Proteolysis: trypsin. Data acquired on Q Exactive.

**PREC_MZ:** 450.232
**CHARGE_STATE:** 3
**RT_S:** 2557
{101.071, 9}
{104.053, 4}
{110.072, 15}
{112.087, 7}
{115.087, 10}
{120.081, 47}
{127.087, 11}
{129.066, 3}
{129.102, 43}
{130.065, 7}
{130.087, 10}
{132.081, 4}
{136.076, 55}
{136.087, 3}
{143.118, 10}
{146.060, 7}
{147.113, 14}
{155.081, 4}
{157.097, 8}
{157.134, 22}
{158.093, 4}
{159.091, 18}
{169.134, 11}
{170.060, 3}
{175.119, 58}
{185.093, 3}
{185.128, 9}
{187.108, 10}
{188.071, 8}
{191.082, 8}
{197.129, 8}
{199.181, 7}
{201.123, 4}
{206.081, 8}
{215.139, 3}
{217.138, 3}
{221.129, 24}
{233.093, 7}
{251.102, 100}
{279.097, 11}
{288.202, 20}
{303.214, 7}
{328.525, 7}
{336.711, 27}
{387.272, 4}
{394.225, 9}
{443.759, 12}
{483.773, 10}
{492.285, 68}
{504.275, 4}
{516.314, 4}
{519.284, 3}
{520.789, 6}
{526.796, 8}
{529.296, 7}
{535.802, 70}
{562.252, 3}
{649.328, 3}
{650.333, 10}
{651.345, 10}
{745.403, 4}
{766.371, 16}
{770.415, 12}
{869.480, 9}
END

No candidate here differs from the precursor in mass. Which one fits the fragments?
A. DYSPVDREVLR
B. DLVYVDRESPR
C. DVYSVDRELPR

Which one? A, DYSPVDREVLR. b and y ions with a match: 11 for A, 1 for B and 1 for C.

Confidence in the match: 0.99
Fragment matches:
* 112.087 = immonium R-NH3
* 136.076 = immonium Y
* 157.097 = int(SP-CO)
* 158.093 = y1-NH3+
* 169.134 = int(PV-CO)
* 175.119 = y1+
* 185.093 = int(SP)
* 197.129 = int(PV)
* 251.102 = a2+
* 279.097 = b2+
* 288.202 = y2+
* 328.525 = y8+++
* 336.711 = y5++
* 387.272 = y3+
* 394.225 = y6++
* 443.759 = y7++
* 483.773 = y8-NH3++
* 492.285 = y8++
* 516.314 = y4+
* 526.796 = y9-H2O++
* 535.802 = y9++
* 562.252 = b5+
* 770.415 = y6-NH3+
* 869.480 = y7-NH3+